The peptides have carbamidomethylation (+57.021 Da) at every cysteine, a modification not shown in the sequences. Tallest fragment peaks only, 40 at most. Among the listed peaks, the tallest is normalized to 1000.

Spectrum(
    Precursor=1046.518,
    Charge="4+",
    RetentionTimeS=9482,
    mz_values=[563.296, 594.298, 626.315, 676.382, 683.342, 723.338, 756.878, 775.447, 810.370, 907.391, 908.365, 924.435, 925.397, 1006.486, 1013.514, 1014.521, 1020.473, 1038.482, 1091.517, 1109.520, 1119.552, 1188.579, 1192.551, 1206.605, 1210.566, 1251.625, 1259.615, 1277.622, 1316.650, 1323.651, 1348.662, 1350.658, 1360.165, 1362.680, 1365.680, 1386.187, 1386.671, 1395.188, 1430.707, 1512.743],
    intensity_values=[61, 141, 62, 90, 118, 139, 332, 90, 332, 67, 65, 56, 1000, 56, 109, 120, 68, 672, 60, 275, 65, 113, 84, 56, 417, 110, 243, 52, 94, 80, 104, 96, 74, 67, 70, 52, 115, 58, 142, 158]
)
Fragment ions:
594.30,y5
723.34,y6 +E
810.37,y7 +S
925.40,y8 +N(deam)
1038.48,y9 +L
1109.52,y10 +A
1210.57,y11 +T
1323.65,y12 +I
1006.49,y19(2+)
1277.62,y35(3+)
676.38,b7
775.45,b8 +V
1251.63,b12
626.32,b12(2+)
1365.68,b13 +N
683.34,b13(2+)
1512.74,b14 +F
756.88,b14(2+)
1259.62,b23(2+)
1395.19,b26(2+) +LSA
1430.71,b27(2+) +A
907.39,y8-H2O
908.37,y8-NH3
1020.47,y9-H2O
1091.52,y10-H2O
1192.55,y11-H2O
1348.66,b13-NH3
1350.66,b25-H2O(2+)
1386.19,b26-H2O(2+)
1386.67,b26-NH3(2+)
563.30,int PTNLH
Plausible peptides: {"AALPSHVVTM(ox)LDNFPTNLHPMSQLSAAITALN(deam)SESNFAR": "90%"}
Elemental formula: C182H288N50O59S2
Calculated mass: 4182.0514 Da
Intensity explained: 88%
Backbone bonds with an ion: 17 of 38
Protein: Citrate synthase, mitochondrial (Cs, Q9CZU6)
Species: Mus musculus
Observed mass: 4182.043 Da

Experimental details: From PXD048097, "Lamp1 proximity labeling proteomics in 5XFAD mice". The sample under study is from Mus musculus. The sample: treatment: proximity labeling with Lamp1 bait. Enzymatic digestion was performed using trypsin. Instrument used: Q Exactive. Fragmentation used: HCD.